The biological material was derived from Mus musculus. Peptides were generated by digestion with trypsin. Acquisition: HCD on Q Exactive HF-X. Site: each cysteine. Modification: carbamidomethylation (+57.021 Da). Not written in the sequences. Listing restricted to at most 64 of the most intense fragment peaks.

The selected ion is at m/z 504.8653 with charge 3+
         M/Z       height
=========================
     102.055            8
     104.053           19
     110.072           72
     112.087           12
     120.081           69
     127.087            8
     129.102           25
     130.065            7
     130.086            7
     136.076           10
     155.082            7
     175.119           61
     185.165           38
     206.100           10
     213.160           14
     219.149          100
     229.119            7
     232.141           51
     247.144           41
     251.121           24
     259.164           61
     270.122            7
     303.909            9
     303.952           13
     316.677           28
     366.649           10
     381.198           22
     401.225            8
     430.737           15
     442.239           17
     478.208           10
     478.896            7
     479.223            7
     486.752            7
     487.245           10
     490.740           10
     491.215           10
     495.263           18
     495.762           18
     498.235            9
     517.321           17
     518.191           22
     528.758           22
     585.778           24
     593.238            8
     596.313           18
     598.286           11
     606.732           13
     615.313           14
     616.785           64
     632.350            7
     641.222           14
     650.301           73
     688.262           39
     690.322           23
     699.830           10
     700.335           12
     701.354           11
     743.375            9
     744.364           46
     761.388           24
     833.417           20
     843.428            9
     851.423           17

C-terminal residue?
R, arginine.

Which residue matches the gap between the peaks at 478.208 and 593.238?
Measured gap 115.030 versus residue mass 115.027: a match to aspartate (D).

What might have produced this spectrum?
HYRDCMGDMDGR
Confidence: very strong, 99%

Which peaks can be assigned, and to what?
110.07 is imm. H, 175.12 is y1, 232.14 is y2, 688.26 is y11 2+, 518.19 is b8 2+, 104.05 is imm. M, 641.22 is b10 2+, 606.73 is y10 2+, 112.09 is imm. R-NH3, 366.65 is b5 2+, 136.08 is imm. Y, 478.21 is y4, 593.24 is y5, 229.12 is b3 2+

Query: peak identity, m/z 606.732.
Ion y10 2+ is the peak at m/z 606.732: the last 10 residues (RDCMGDMDGR), charge 2+.

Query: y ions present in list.
y1, y2, y4, y5, y10 and y11.